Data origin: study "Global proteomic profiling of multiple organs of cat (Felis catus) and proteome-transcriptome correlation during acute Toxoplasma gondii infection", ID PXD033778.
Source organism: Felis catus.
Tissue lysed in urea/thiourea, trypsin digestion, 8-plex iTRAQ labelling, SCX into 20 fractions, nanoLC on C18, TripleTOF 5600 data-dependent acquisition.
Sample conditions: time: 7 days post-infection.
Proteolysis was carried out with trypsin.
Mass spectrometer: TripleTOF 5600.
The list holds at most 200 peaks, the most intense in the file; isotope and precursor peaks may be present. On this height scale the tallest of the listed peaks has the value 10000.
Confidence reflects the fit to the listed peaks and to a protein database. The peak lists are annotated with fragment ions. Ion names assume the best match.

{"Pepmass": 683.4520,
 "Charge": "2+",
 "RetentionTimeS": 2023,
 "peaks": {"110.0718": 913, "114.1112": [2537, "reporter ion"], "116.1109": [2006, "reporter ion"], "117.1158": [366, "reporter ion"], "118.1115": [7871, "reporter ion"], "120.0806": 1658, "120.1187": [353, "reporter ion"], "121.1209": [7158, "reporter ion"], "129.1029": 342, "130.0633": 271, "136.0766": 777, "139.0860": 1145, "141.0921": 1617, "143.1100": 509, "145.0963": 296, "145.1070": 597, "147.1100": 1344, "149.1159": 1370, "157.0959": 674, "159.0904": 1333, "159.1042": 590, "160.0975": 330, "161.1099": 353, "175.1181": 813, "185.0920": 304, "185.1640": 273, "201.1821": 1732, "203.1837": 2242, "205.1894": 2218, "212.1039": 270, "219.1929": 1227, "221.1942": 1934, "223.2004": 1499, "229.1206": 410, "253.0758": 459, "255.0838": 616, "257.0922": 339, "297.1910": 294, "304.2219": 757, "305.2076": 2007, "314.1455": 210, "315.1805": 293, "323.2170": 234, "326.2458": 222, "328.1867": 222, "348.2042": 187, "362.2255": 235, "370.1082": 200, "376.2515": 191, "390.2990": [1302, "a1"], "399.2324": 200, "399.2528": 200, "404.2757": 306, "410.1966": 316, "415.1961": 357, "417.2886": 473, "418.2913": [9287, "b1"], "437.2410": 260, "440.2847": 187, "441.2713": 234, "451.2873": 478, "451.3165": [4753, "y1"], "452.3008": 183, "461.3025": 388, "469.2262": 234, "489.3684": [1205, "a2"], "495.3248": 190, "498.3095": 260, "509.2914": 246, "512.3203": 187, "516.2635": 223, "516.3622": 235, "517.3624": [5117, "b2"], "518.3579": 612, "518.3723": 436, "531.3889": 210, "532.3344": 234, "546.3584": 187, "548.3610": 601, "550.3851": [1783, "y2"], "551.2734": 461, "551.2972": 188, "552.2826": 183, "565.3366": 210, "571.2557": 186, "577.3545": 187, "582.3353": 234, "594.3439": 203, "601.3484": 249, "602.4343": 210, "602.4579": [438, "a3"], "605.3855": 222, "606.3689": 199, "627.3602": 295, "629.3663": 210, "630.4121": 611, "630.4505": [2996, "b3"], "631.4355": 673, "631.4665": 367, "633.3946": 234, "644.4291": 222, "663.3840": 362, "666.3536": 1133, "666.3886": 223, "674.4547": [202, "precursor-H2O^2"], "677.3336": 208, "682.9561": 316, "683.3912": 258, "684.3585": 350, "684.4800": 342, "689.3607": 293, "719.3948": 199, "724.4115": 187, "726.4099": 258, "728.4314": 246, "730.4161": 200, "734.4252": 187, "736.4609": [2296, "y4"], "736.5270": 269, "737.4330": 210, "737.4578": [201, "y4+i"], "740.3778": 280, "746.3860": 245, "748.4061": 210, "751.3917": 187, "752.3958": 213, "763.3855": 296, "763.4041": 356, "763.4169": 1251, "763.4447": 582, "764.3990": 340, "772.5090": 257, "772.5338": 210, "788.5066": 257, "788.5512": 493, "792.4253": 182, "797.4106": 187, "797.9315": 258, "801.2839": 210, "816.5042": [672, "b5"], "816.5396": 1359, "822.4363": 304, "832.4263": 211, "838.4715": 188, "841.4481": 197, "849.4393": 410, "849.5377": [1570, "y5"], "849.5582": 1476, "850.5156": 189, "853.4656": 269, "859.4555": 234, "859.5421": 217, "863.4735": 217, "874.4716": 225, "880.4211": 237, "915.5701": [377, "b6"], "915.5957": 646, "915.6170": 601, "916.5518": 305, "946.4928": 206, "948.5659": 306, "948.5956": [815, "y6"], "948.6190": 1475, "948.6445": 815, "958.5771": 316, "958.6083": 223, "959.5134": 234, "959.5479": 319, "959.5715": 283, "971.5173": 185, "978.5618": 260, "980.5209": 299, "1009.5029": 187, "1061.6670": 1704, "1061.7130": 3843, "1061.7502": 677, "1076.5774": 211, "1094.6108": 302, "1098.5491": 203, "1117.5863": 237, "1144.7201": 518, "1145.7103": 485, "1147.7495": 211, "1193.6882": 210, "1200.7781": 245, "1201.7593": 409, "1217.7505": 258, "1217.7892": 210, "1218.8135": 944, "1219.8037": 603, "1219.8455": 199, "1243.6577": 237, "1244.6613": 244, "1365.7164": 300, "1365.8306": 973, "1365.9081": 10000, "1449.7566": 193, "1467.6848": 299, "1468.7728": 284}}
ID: (+304.21)-IVLADVK(+304.21), 98%
PTMs: an iTRAQ 8-plex tag on the N-terminus and an iTRAQ 8-plex tag on K7
Error: +3.1 ppm
Backbone bonds with an ion: 5 of 6
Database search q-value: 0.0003
From protein: RNA-binding protein PNO1 (PNO1, A0ABI7YYK9)
Neutral mass: 1364.889 Da
Residues the ladder does not order: A4-D5